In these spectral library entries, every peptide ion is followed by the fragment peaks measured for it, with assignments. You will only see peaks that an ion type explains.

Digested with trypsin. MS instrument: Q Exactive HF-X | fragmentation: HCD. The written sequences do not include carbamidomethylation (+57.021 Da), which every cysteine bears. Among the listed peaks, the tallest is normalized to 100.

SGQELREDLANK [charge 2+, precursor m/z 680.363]
101.073 | 16% "imm Q"; 101.109 | 6% "imm K"; 112.090 | 3% "imm R-NH3";
129.104 | 100% "y1-H2O"; 129.115 | 5% "imm R"; 130.088 | 24% "y1-NH3";
145.063 | 6% "b2"; 147.115 | 42% "y1"; 186.090 | 7% "int GQ";
243.150 | 5% "y2-H2O"; 244.132 | 20% "y2-NH3"; 258.112 | 4% "int QE";
261.159 | 54% "y2"; 273.123 | 12% "b3"; 299.174 | 3% "int LAN";
315.172 | 7% "y3-NH3"; 332.197 | 22% "y3"; 402.166 | 7% "b4";
445.283 | 35% "y4"; 458.218 | 8% "b8^2"; 479.775 | 4% "y8^2";
514.266 | 3% "int LRED"; 514.759 | 3% "b9^2"; 550.284 | 4% "b10^2";
636.841 | 8% "y11^2"; 671.357 | 41% "b6"; 671.847 | 48% "prec-NH3^2";
800.396 | 6% "b7"; 828.435 | 27% "y7-NH3"; 845.463 | 4% "y7";
915.428 | 58% "b8"; 958.539 | 7% "y8"; 1028.512 | 28% "b9";
1070.556 | 7% "y9-NH3"; 1099.551 | 68% "b10"; 1213.596 | 29% "b11"
Chance of being right: 0.90

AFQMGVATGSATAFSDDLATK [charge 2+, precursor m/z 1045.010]
101.073 | 56% "imm Q"; 120.083 | 19% "imm F"; 129.104 | 13% "y1-H2O";
130.088 | 6% "y1-NH3"; 147.115 | 11% "y1"; 171.115 | 6% "int VA";
189.071 | 5% "int MG"; 191.120 | 28% "a2"; 219.116 | 35% "b2";
228.137 | 7% "int GVA"; 232.114 | 6% "int QM-CO"; 248.164 | 19% "y2";
260.110 | 16% "int QM"; 276.138 | 26% "int FQ"; 288.141 | 15% "int MGV";
317.131 | 9% "int QMG"; 319.204 | 21% "y3"; 347.176 | 100% "b3";
359.178 | 17% "int MGVA"; 407.178 | 9% "int FQM"; 416.202 | 10% "int QMGV";
432.287 | 18% "y4"; 478.214 | 13% "b4"; 507.248 | 8% "a5";
518.210 | 9% "b5-NH3"; 535.239 | 38% "b5"; 547.318 | 20% "y5";
606.311 | 17% "a6"; 616.301 | 6% "b6-H2O"; 634.310 | 38% "b6";
662.342 | 11% "y6"; 677.350 | 6% "a7"; 687.333 | 9% "b7-H2O";
688.326 | 6% "b7-NH3"; 705.350 | 18% "b7"; 749.375 | 39% "y7";
788.384 | 9% "b8-H2O"; 806.397 | 9% "b8"; 863.419 | 7% "b9";
896.448 | 31% "y8"; 926.957 | 7% "y19-H2O^2"; 967.486 | 27% "y9";
1036.501 | 8% "prec-NH3^2"; 1068.534 | 35% "y10"; 1139.569 | 26% "y11";
1226.606 | 22% "y12"; 1265.611 | 7% "y13-H2O"; 1283.630 | 70% "y13";
1366.661 | 7% "y14-H2O"; 1384.677 | 67% "y14"; 1437.702 | 15% "y15-H2O";
1455.715 | 92% "y15"; 1554.788 | 12% "y16"; 1611.807 | 28% "y17";
1742.849 | 10% "y18"
Chance of being right: 0.99